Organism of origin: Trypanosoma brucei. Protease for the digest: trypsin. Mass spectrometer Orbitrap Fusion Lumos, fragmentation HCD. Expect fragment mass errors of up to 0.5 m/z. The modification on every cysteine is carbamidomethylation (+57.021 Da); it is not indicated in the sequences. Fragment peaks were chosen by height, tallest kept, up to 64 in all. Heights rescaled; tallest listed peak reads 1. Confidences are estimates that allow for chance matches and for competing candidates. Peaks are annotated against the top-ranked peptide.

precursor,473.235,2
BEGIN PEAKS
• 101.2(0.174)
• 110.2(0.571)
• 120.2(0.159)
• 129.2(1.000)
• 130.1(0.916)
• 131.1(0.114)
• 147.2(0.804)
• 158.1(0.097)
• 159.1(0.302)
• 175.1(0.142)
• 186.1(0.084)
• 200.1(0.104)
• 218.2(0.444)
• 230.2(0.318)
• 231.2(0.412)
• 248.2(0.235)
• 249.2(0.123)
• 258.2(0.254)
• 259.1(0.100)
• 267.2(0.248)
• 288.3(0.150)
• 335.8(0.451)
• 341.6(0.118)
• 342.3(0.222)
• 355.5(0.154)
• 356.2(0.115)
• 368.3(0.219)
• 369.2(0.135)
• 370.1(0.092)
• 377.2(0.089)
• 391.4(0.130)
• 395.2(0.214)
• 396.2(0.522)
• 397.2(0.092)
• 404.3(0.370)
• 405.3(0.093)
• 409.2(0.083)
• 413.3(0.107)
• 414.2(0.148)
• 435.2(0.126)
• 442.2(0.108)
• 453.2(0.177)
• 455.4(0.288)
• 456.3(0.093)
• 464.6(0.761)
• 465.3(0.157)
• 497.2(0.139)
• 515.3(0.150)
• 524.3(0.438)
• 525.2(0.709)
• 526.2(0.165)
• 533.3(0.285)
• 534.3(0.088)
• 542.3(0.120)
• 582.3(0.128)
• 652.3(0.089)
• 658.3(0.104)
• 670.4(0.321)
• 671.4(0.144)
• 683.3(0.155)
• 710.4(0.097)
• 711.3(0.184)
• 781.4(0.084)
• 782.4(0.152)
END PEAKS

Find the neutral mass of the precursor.
Applying (m/z − 1.00728) × 2 yields 944.455 Da.

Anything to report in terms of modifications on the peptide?
No modification to report.

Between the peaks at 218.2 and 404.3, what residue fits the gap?
The gap comes to 186.1. The residue that fits is tryptophan (W), residue mass 186.1.

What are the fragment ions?
147.2 → y1
218.2 → y2
404.3 → y3
533.3 → y4
267.2 → y4^2
670.4 → y5
335.8 → y5^2
409.2 → y6^2
413.3 → b3
542.3 → b4
129.2 → y1-18
200.1 → y2-18
515.3 → y4-18
652.3 → y5-18
258.2 → b2-18
395.2 → b3-18
396.2 → b3-17
524.3 → b4-18
525.2 → b4-17
710.4 → b5-18
711.3 → b5-17
781.4 → b6-18
782.4 → b6-17
101.2 → a1
248.2 → a2
464.6 → p-18^2
110.2 → imm(H)
120.2 → imm(F)
159.1 → imm(W)
397.2 → b3-17 13C
405.3 → y3 13C
526.2 → b4-17 13C
534.3 → y4 13C
671.4 → y5 13C

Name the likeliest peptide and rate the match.
1. QFHEWAK 99%